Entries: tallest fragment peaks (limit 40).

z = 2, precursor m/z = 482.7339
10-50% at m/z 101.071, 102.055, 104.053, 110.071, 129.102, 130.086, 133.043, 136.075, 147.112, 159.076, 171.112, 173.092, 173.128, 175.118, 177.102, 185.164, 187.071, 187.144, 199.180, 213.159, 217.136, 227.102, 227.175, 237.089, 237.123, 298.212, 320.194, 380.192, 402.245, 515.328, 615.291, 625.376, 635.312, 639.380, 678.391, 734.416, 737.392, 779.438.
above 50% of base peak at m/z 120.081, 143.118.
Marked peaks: {"237.089": "y2", "171.112": "b2", "615.291": "b7", "173.092": "y2-CH4SO", "143.118": "a2", "104.053": "imm(M)", "133.043": "imm(C(cam))"}
Best match: AVGGAC[Carbamidomethyl]VLM[Oxidation]A
Confidence: good, 90%
Close rivals: none close
Mods: carbamidomethylation on C6 and oxidation on M9 | Molecular formula: C39H69N11O13S2 | Share of listed intensity explained: 20% | Cleavages seen: 3 of 9 | From protein: Large ribosomal subunit protein uL15 (LOC116293850, A0A6P8HX90) | Residues: 139-148 | Residues the ladder does not order: A1-V2, G3-V7, M9-A10

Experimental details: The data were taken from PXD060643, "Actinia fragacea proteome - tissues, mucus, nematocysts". Sample organism: Actinia fragacea. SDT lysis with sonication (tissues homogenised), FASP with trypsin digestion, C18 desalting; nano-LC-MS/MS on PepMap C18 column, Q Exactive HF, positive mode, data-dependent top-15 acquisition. Recorded for this sample: material: nematocysts; extract: SDT buffer protein extract, trypsin digest. The protein sample was treated with trypsin for digestion. The experiment used Q Exactive HF as its mass spectrometer.